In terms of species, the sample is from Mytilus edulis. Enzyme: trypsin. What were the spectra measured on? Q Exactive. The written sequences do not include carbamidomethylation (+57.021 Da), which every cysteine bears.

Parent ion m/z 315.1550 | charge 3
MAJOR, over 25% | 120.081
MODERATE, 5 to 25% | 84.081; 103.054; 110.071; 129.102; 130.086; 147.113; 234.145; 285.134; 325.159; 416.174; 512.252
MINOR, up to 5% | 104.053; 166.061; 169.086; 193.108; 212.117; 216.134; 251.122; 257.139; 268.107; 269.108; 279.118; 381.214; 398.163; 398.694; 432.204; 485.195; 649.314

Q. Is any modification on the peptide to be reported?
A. The answer is no.

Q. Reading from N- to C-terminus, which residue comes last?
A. That is lysine (K).

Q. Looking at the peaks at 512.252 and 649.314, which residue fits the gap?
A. That is a gap of 137.062, so it matches histidine (H) (residue mass 137.059).

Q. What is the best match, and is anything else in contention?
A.
  FFHMFSK [high]

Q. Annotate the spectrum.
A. 84.081: imm(K-NH3), 104.053: imm(M), 110.071: imm(H), 120.081: imm(F), 129.102: y1-H2O, 130.086: y1-NH3, 147.113: y1, 216.134: y2-H2O, 234.145: y2, 251.122: internal-MF-CO, 257.139: internal-FH-CO, 269.108: internal-HM, 279.118: internal-MF, 285.134: internal-FH, 325.159: y5^2+, 381.214: y3, 398.694: y6^2+, 416.174: internal-FHM, 432.204: b3, 512.252: y4, 649.314: y5

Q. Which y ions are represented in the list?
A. y1, y2, y3, y4, y5 and y6.

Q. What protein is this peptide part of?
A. Proteasome subunit alpha type (MEDL_2383, A0A8S3PV36), residues 209 to 215.

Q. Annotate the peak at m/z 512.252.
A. The peak at m/z 512.252 is the ion y4, which here means the last 4 residues (MFSK), charge 1+.